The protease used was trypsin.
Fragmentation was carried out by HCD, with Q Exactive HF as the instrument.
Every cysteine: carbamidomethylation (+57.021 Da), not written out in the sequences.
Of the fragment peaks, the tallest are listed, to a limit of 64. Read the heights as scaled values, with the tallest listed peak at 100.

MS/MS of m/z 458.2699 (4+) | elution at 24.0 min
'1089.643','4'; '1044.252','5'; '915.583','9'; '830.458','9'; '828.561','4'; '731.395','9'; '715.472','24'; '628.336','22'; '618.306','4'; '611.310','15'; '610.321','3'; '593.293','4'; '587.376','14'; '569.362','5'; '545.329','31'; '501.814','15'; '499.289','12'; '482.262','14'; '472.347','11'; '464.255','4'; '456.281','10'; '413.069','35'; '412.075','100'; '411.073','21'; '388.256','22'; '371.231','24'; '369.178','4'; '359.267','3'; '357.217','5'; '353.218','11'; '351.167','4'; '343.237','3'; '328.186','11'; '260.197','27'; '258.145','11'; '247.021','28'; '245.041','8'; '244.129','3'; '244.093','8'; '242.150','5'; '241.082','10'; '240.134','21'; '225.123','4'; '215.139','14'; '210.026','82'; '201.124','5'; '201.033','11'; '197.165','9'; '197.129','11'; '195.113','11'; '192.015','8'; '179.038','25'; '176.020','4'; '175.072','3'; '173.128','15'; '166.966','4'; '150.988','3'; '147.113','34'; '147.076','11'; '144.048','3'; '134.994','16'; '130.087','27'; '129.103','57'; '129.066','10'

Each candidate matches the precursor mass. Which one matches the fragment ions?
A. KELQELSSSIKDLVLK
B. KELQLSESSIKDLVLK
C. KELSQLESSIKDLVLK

Candidate A, KELQELSSSIKDLVLK. Looking at matched b and y ions, we get 15 for A, 12 for B and 11 for C.

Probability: 0.99
Fragment ions: 147.113 [y1 +K] | 260.197 [y2 +L] | 359.267 [y3 +V] | 472.347 [y4 +L] | 587.376 [y5 +D] | 715.472 [y6 +K] | 828.561 [y7 +I] | 915.583 [y8 +S] | 501.814 [y9++ +S] | 1089.643 [y10 +S] | 545.329 [y10++] | 258.145 [b2 +KE] | 371.231 [b3 +L] | 499.289 [b4 +Q] | 628.336 [b5 +E] | 129.103 [y1-H2O] | 130.087 [y1-NH3] | 569.362 [y5-H2O] | 240.134 [b2-H2O] | 353.218 [b3-H2O] | 482.262 [b4-NH3] | 610.321 [b5-H2O] | 611.310 [b5-NH3] | 343.237 [a3] | 328.186 [int DLV] | 357.217 [int IKD] | 456.281 [int KDLV]